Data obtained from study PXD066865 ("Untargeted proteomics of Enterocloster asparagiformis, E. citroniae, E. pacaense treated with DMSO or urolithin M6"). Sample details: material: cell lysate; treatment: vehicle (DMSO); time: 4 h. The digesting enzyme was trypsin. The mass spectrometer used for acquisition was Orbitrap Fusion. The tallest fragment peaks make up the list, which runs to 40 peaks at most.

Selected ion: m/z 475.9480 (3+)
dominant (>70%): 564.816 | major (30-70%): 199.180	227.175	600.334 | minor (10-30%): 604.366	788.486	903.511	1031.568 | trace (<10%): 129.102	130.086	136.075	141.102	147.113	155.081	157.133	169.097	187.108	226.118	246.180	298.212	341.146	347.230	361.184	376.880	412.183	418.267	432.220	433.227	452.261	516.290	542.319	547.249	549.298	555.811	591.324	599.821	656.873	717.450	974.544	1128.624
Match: LLAPGADAIK(cm)ATVK
Est. probability: 0.75
Runners-up: something else [0.25]
Observed mass: 1424.822 Da
Peak identities:
564.816 → y11 2+
199.180 → a2
227.175 → b2
600.334 → y12 2+
1031.568 → y10
903.511 → y8
604.366 → y5
788.486 → y7
516.290 → y10 2+
376.880 → y11 3+
341.146 → internal PGAD
129.102 → y1-H2O
147.113 → y1
226.118 → internal APG
717.450 → y6
974.544 → y9
412.183 → internal PGADA
141.102 → internal AP-CO
555.811 → y11-H2O 2+
298.212 → b3
155.081 → internal PG
418.267 → y4
130.086 → y1-NH3
169.097 → internal AP
591.324 → y12-H2O 2+
246.180 → y2
1128.624 → y11
347.230 → y3
656.873 → y13 2+
452.261 → y8 2+